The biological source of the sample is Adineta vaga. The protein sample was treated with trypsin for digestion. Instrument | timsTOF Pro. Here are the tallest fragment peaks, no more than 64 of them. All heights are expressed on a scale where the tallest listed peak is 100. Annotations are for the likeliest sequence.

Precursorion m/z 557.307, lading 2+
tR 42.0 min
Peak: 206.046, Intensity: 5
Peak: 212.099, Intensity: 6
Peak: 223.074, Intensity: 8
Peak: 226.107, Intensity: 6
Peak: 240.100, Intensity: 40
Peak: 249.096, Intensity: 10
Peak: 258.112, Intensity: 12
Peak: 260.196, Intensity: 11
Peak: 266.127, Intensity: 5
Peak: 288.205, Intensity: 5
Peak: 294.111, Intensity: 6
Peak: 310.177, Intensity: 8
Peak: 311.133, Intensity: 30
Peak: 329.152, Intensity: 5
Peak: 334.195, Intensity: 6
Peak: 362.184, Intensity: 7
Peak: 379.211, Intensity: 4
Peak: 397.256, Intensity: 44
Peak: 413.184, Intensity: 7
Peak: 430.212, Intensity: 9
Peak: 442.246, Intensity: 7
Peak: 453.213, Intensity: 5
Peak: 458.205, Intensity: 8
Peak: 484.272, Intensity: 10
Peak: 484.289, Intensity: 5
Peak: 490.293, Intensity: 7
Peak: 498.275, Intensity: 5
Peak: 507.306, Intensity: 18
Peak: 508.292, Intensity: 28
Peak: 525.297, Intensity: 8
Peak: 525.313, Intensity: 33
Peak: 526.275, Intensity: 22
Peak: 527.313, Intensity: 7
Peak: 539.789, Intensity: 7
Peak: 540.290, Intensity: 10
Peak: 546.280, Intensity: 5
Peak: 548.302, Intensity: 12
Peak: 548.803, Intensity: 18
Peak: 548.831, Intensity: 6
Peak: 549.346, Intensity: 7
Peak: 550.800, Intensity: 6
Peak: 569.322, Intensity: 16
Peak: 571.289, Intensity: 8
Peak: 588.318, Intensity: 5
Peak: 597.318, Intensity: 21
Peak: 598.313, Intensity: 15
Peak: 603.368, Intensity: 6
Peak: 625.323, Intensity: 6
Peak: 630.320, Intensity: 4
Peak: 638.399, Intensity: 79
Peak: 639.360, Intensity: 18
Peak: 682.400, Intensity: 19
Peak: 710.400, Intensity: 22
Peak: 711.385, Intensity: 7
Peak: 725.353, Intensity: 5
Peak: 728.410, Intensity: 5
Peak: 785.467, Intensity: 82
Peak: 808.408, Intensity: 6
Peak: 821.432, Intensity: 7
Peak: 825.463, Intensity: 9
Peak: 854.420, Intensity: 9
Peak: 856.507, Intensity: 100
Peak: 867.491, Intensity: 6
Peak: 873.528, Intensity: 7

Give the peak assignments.
240.100,b_2-H2O
258.112,b_2
260.196,y_2
266.127,internal QH
311.133,b_3-H2O
329.152,b_3
379.211,internal LQH
397.256,y_3
458.205,b_4-H2O
484.272,y_8-NH3++
507.306,y_4-H2O
508.292,y_4-NH3
525.313,y_4
526.275,internal FLQH
548.302,prec-H2O++
548.803,prec-NH3++
571.289,b_5-H2O
638.399,y_5
785.467,y_6
854.420,b_7
856.507,y_7

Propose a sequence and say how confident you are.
{"EQAFLQHLK": "very high"}

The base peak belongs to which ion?
Identity of m/z 856.507: y_7 - the last 7 residues (AFLQHLK), charge 1+.

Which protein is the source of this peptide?
ATP synthase subunit alpha (XAT740_LOCUS598, A0A813PQJ5, Adineta ricciae), residues 515 to 523; number of other genes with the same peptide: 9.

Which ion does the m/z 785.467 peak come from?
That peak, m/z 785.467, is y_6: the last 6 residues (FLQHLK), charge 1+.